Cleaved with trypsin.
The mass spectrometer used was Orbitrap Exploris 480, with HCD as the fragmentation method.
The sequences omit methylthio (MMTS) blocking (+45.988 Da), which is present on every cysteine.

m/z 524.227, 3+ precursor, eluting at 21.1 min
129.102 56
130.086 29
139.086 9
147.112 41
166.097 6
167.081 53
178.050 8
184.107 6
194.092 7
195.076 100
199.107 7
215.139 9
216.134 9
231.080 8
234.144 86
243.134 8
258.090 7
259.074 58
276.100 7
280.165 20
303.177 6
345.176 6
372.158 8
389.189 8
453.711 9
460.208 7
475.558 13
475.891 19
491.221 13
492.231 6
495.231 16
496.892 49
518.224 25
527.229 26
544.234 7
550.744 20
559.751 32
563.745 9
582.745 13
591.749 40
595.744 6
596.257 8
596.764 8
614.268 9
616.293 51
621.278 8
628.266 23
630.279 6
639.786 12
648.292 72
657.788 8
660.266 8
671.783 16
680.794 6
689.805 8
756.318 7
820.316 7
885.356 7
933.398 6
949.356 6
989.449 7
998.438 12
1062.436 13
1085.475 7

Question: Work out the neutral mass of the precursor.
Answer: The m/z less the proton mass (1.00728), all multiplied by 3, is 1569.659 Da.

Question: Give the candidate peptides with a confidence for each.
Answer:
* QM(+15.99)LEM(+15.99)EREEESK - 0.99

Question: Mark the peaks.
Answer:
mz,ion
129.102,y1-H2O
130.086,y1-NH3
147.112,y1
215.139,internal LE-CO
216.134,y2-H2O
234.144,y2
243.134,internal LE
258.090,b2-H2O
259.074,b2-NH3
276.100,b2
345.176,y3-H2O
372.158,b3-NH3
453.711,y7++
492.231,y4
495.231,y8-CH4SO++
518.224,b4
527.229,y8++
544.234,internal EREE
559.751,y9-CH4SO++
582.745,y9-H2O++
591.749,y9++
595.744,b9-H2O++
616.293,y10-CH4SO++
621.278,y5
648.292,y10++
660.266,b10-H2O++
989.449,y8-CH4SO

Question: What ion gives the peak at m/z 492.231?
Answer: The peak at m/z 492.231 belongs to y4, i.e. the last 4 residues (EESK), charge 1+.